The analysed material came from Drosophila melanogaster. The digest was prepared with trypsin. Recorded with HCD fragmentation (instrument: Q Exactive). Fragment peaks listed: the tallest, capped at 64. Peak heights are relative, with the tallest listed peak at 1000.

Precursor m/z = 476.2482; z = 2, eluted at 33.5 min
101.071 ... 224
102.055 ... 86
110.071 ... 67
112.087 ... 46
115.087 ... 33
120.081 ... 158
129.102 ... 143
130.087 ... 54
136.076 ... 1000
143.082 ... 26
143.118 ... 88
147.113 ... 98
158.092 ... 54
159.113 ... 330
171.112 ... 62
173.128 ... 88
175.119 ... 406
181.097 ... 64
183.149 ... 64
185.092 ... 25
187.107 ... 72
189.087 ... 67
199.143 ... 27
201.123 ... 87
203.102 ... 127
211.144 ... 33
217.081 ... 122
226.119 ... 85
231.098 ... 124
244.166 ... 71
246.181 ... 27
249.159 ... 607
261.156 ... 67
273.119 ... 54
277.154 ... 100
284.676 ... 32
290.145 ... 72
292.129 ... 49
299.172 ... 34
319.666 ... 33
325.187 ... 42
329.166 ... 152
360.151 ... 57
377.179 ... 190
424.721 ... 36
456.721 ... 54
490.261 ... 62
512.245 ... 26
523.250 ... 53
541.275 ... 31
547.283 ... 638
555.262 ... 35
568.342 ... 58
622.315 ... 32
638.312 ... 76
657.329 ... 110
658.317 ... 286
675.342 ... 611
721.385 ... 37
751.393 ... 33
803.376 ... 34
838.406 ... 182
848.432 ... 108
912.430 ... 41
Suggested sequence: LYQGLSDR (0.99)
Mods: none
Monoisotopic mass: 950.4821 Da
Mass error: -0.3 ppm
Intensity explained: 66%
Observed mass: 950.482 Da
What each peak is:
mz,ion
101.07,immonium Q
112.09,immonium R-NH3
136.08,immonium Y
143.12,internal-GL-CO
158.09,y1-NH3
171.11,internal-GL
173.13,internal-LS-CO
175.12,y1
201.12,internal-LS
249.16,a2
273.12,y2-NH3
277.15,b2
290.15,y2
292.13,internal-YQ
299.17,internal-QGL
329.17,y6-H2O++
360.15,y3-NH3
377.18,y3
490.26,y4
547.28,y5
657.33,y6-H2O
658.32,y6-NH3
675.34,y6
838.41,y7